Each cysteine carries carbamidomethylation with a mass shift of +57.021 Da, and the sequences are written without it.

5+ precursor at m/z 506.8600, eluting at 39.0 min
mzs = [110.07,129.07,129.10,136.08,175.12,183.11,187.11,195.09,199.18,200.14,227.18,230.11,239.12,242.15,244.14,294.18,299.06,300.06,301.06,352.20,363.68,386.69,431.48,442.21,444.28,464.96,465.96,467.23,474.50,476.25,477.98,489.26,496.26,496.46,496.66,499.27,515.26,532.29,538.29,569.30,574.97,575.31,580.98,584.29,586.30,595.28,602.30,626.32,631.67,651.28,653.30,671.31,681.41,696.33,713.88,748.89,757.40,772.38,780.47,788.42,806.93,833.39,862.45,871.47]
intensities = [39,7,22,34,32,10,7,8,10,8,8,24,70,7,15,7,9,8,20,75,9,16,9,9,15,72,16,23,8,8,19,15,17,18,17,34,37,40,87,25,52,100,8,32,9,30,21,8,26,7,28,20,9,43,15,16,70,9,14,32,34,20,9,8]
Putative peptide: THLYSSTQVSVRPLQHTQYER
Probability: 90%
Chemical formula: C110H172N34O35; Monoisotopic mass: 2529.2724 Da; Precursor error: -3.5 ppm; Intensity explained: 51%; Bonds covered: 14 of 20; Organism: Homo sapiens; Measured neutral mass: 2529.264 Da; Order not shown by the fragments: T1-H2, S6-T7, V11-R12, P13-Q15, Y19-E20
Identified fragments:
- y13+++, 538.29
- b3+, 352.20
- y12++, 757.40
- b2+, 239.12
- y5+, 696.33
- H immonium, 110.07
- b4+, 515.26
- y13++, 806.93
- Y immonium, 136.08
- y1+, 175.12
- b5-H2O+, 584.29
- y4+, 595.28
- internal TQ, 230.11
- y3+, 467.23
- b5+, 602.30
- b6-H2O+, 671.31
- y6+, 833.39
- b7-H2O++, 386.69
- y12-NH3++, 748.89
- y11++, 713.88
- y14-NH3++, 862.45
- y9++, 586.30
- y14+++, 580.98
- y11+++, 476.25
- internal LQ, 242.15
- internal VS, 187.11

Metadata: Species sampled: Homo sapiens. The technique used to fragment the peptides was HCD.